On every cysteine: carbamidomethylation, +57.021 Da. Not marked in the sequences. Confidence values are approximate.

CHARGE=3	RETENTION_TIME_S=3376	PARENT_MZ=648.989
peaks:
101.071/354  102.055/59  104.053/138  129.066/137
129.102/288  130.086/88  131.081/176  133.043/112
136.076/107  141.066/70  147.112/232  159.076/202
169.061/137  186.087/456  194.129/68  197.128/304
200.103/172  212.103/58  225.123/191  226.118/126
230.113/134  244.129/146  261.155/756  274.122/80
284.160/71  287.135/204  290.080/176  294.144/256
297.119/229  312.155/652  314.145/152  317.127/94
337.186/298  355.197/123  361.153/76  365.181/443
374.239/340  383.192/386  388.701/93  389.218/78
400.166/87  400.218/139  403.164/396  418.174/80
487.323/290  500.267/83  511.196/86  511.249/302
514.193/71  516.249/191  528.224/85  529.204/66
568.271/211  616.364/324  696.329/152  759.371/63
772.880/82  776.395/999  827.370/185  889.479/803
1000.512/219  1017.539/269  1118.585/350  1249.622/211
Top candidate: [Gln->pyro-Glu]-QLSAQGQMTQLCELINK
Estimated confidence: 99%
Intensity explained: 89%; Bond coverage: 15 of 16; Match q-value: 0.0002; Source protein: COP9 signalosome complex subunit 3 (COPS3, Q9UNS2); Protein positions: 14-30; Taxon: Homo sapiens; Order not fixed by the main ion series: Q1-L2
Fragment assignments: 101.071 -> imm(Q), 102.055 -> imm(E), 104.053 -> imm(M), 129.102 -> y(1)-18, 130.086 -> y(1)-17, 131.081 -> y(2)^2, 133.043 -> imm(C(cam)), 141.066 -> int. SA-18, 147.112 -> y(1), 159.076 -> int. SA, 186.087 -> int. QG, 197.128 -> a(2), 200.103 -> int. AQ, 212.103 -> int. TQ-18, 225.123 -> b(2), 230.113 -> int. TQ, 244.129 -> y(2)-17, 261.155 -> y(2), 274.122 -> int. LC, 284.160 -> a(3), 287.135 -> int. SAQ, 290.080 -> int. CE, 294.144 -> b(3)-18, 312.155 -> b(3), 314.145 -> int. QGQ, 317.127 -> int. GQM, 355.197 -> a(4), 361.153 -> int. QMT, 365.181 -> b(4)-18, 374.239 -> y(3), 383.192 -> b(4), 388.701 -> y(6)^2, 400.218 -> int. LSAQ, 403.164 -> int. LCE, 418.174 -> int. GQMT, 487.323 -> y(4), 500.267 -> y(8)-18^2, 511.249 -> b(5), 516.249 -> int. LCEL, 568.271 -> b(6), 616.364 -> y(5), 696.329 -> b(7), 759.371 -> y(6)-17, 772.880 -> y(13)-18^2, 776.395 -> y(6), 827.370 -> b(8), 889.479 -> y(7), 1000.512 -> y(8)-17, 1017.539 -> y(8), 1118.585 -> y(9), 1249.622 -> y(10)

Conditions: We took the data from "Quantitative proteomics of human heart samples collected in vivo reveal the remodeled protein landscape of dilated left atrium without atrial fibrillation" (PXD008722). The biological material was derived from Homo sapiens. Proteolysis: trypsin. Tandem mass spectra were obtained on Q Exactive by means of HCD fragmentation.